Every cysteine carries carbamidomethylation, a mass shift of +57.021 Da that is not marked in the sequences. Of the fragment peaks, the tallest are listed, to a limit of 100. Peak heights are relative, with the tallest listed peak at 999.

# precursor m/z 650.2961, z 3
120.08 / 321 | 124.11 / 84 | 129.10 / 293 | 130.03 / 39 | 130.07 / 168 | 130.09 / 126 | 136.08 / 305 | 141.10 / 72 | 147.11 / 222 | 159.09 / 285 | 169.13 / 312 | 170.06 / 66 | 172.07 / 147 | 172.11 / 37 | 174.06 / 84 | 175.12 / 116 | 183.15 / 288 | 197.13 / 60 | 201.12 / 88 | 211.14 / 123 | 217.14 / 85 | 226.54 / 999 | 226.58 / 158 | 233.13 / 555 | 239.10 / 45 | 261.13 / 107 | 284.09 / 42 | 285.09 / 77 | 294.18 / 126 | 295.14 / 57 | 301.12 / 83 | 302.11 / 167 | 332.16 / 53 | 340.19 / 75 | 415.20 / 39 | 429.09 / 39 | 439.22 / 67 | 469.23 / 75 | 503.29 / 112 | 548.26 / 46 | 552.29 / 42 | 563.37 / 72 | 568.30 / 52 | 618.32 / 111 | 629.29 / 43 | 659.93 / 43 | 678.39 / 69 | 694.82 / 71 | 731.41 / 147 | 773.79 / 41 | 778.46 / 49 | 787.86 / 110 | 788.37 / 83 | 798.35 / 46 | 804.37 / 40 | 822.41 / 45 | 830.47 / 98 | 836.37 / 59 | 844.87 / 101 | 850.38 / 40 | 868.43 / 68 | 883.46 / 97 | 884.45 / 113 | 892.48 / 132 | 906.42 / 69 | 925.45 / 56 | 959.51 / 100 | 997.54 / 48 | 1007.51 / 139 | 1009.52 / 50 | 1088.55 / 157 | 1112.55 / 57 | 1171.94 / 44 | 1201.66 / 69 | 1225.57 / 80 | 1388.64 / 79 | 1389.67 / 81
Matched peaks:
mz,ion
147.11,y1 +K
294.18,y2 +F
563.37,y4 +RI
678.39,y5 +D
892.48,y7 +DV
1007.51,y8 +D
1225.57,y9 +W(+31.99)
1388.64,y10 +Y
694.82,y10++
787.86,y12++ +GE
844.87,y13++ +N
261.13,b2 +M(+15.99)I
129.10,y1-H2O
130.09,y1-NH3
836.37,y13-NH3++
197.13,b2-CH4SO
233.13,a2
301.12,internal NGE
120.08,Imm-F
136.08,Imm-Y
159.09,Imm-W
Peptide matches: {"M(+15.99)INGEYW(+31.99)DDVDRIFK": "90%"}
PTMs: oxidation on M1 and dioxidation on W7; Elemental formula: C86H125N21O29S; Precursor error: -0.4 ppm; Explained intensity: 38%; Backbone bonds with an ion: 10 of 14; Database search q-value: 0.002; Protein's organism: Fervidobacterium pennivorans; Neutral mass: 1947.866 Da; Order not shown by the fragments: M1-I2, G4-E5, D9-V10, R12-I13

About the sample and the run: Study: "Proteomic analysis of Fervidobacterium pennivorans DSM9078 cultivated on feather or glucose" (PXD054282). The sample analysed here came from Fervidobacterium pennivorans DSM 9078. Experimental condition: strain: DSM 9078; genome: CP003260. Proteolytic enzyme: trypsin. The instrument used was Orbitrap Exploris 480.